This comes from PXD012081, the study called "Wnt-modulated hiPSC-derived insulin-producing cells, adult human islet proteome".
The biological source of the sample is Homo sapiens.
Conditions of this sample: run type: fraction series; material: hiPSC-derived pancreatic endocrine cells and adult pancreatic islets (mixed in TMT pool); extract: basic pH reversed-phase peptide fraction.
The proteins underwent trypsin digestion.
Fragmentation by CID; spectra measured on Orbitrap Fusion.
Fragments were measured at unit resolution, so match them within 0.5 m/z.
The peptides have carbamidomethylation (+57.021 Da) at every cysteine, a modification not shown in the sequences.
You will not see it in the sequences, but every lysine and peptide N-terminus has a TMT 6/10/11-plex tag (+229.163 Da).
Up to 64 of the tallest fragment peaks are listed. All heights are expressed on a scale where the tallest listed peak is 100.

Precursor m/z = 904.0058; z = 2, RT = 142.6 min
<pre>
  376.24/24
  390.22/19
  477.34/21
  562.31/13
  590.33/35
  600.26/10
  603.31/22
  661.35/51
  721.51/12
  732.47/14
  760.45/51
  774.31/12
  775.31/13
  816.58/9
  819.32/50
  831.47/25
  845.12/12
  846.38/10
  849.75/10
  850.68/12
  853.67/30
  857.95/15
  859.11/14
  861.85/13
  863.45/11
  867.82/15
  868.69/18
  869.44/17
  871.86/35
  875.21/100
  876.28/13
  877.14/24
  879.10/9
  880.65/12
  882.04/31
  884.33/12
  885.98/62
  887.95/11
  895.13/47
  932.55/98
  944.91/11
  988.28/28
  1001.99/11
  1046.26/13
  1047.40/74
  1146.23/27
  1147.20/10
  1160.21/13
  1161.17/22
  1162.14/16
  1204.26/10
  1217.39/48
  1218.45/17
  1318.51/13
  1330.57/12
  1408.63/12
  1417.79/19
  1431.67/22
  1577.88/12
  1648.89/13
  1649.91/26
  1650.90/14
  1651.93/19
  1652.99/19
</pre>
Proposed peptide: CSIAVDISENLK
Certainty: 0.99
Theoretical neutral mass: 1805.9963 Da
Precursor error: +0.4 ppm
Matched intensity: 53%
Cleavages seen: 11 of 11
Protein: Ribonuclease P protein subunit p38 (RPP38, P78345)
Residues: 80-91
Taxon: Homo sapiens
Residues the ladder does not order: none
Annotated peaks: y1 376.24 | y3 603.31 | y4 732.47 | y5 819.32 | y6 932.55 | y7 1047.40 | y9 1217.39 | y10 1330.57 | y11 1417.79 | b1 390.22 | b2 477.34 | b3 590.33 | b4 661.35 | b5 760.45 | b6 875.21 | b7 988.28 | b10 1318.51 | b11 1431.67 | a3 562.31 | prec-H2O(2+) 895.13 | b6 iso1 876.28 | y9 iso1 1218.45